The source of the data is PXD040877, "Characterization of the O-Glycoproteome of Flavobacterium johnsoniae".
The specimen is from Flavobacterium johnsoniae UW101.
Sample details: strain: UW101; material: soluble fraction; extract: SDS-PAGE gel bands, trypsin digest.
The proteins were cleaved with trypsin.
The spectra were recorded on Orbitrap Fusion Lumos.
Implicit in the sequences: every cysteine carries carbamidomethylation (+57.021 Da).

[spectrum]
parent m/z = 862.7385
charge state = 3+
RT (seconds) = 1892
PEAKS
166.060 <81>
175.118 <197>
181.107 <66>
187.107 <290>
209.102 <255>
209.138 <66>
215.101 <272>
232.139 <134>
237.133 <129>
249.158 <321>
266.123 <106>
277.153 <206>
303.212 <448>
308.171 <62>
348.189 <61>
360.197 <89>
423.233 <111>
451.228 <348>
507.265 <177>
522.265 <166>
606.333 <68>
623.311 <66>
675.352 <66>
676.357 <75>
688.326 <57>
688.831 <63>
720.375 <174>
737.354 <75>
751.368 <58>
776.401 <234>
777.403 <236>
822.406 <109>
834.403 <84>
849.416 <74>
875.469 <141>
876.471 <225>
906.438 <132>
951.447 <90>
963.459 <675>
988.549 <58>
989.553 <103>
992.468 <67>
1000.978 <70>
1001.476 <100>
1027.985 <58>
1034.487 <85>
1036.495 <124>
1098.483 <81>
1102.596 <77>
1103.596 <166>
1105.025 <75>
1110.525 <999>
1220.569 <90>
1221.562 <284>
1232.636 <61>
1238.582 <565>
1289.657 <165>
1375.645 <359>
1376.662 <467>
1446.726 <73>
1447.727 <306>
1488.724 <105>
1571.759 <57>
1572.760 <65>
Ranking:
* DVVHATQAQ[Deamidated]M[Oxidation]LHQFGGENVFQGR, 99%
Molecular formula: C111H168N34O36S; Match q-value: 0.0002
Matched peaks:
m/z 175.118: y1
m/z 181.107: internal HA-CO
m/z 187.107: a2
m/z 209.102: internal HA
m/z 209.138: internal VH-CO
m/z 215.101: b2
m/z 232.139: y2
m/z 237.133: internal VH
m/z 266.123: internal HQ
m/z 308.171: internal VHA
m/z 360.197: y3
m/z 423.233: a4
m/z 451.228: b4
m/z 507.265: y4
m/z 522.265: b5
m/z 606.333: y5
m/z 623.311: b6
m/z 688.326: y12^2
m/z 688.831: y12^2 isotope
m/z 720.375: y6
m/z 751.368: b7
m/z 822.406: b8
m/z 849.416: y7
m/z 906.438: y8
m/z 951.447: b9
m/z 963.459: y9
m/z 1034.487: b10-CH4SO
m/z 1098.483: b10
m/z 1110.525: y10
m/z 1220.569: y11-H2O
m/z 1221.562: y11-NH3
m/z 1238.582: y11
m/z 1375.645: y12
m/z 1488.724: y13
m/z 1571.759: y14-CH4SO
m/z 1572.760: y14-CH4SO isotope